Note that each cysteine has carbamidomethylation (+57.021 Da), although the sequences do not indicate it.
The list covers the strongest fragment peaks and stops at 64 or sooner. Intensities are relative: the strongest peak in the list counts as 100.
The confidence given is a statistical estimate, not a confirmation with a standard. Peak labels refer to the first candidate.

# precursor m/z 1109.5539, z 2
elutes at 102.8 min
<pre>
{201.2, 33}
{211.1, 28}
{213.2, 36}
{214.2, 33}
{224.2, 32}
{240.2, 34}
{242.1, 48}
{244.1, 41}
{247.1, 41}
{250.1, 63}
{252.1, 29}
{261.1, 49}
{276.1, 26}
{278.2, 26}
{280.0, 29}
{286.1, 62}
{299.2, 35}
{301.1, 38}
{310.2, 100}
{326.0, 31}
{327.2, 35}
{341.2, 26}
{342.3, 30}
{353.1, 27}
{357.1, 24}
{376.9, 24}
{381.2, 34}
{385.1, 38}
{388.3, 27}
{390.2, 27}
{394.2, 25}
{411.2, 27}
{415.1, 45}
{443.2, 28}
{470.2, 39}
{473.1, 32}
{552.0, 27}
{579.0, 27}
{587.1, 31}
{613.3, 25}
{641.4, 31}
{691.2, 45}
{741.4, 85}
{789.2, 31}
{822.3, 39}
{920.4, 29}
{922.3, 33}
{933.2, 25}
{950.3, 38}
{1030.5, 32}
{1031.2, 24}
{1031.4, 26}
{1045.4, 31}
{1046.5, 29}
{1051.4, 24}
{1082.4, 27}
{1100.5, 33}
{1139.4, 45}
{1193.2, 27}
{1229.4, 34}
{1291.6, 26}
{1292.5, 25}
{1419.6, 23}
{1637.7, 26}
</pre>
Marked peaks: {"y2 +YK": 310.2, "y3 +Y": 473.1, "y4 +N": 587.1, "b2 +LK": 242.1, "b4 +EV": 470.2, "b8": 1030.5, "b10 +NF": 1291.6, "b11 +Q": 1419.6, "b2-H2O": 224.2, "b3-H2O": 353.1, "precursor-H2O²⁺": 1100.5, "b10 M+1": 1292.5}
Top hit: LKEVMEYHNFQLVNYYK (confident, 99%)
PTMs: none | Chemical formula: C104H152N24O28S | Monoisotopic mass: 2217.0929 Da | Mass error: +0.2 ppm | Bonds covered: 8 of 16 | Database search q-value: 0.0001 | Protein match: Adenylosuccinate synthetase (purA, P0A7D6) | Neutral mass: 2217.093 Da | Residues the ladder does not order: L1-K2, E3-V4, M5-H8, N9-F10, L12-V13, Y16-K17

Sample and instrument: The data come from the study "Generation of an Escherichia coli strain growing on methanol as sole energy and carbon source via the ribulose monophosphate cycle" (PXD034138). The sample was taken from Escherichia coli. Sample conditions: material: cells. Protease: trypsin. Mass spectrometer used: Orbitrap Fusion Lumos. Fragments were measured at unit resolution, so match them within 0.5 m/z.